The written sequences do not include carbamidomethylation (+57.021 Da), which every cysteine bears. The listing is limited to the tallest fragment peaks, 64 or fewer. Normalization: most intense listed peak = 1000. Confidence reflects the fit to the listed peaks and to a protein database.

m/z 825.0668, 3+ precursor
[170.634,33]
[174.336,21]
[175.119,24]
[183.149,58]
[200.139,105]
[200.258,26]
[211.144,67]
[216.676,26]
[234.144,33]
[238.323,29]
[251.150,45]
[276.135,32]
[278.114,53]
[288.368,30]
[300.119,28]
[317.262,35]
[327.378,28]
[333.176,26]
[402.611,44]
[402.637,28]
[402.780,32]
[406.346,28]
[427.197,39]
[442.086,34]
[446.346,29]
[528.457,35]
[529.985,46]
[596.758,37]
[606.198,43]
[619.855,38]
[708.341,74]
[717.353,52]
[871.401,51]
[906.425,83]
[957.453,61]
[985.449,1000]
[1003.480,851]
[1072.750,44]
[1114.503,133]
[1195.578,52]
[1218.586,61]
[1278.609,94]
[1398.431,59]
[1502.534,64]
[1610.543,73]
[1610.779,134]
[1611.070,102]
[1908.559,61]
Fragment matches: y2 +SK at 234.144 | y8 at 906.425 | y9 +P at 1003.480 | y11 +FQ at 1278.609 | b2 +HL at 251.150 | b6 at 708.341 | b7 +Y at 871.401 | b8 +N at 985.449 | b10 +PL at 1195.578 | y10-NH3 at 1114.503 | b7-H2O^2 at 427.197 | a8 at 957.453 | internal PL-CO at 183.149 | internal PL at 211.144 | internal FQ at 276.135 | internal YN at 278.114
Call: HLQNNTYNPLFQPSQNQQSSK
Probability correct: 90%
Next best: none found
PTMs: none | Molecular formula: C106H161N33O36 | Theoretical neutral mass: 2472.1782 Da | Protein match: RNA helicase (A0A3Q0KHA0) | Protein positions: 631-651

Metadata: The material is from Schistosoma mansoni. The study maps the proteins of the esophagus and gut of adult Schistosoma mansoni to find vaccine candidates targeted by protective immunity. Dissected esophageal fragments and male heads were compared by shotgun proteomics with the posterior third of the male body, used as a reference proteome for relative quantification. Sample details: material: esophageal fragment; time: adult, 45 days after mouse infection. Proteolytic enzyme: trypsin.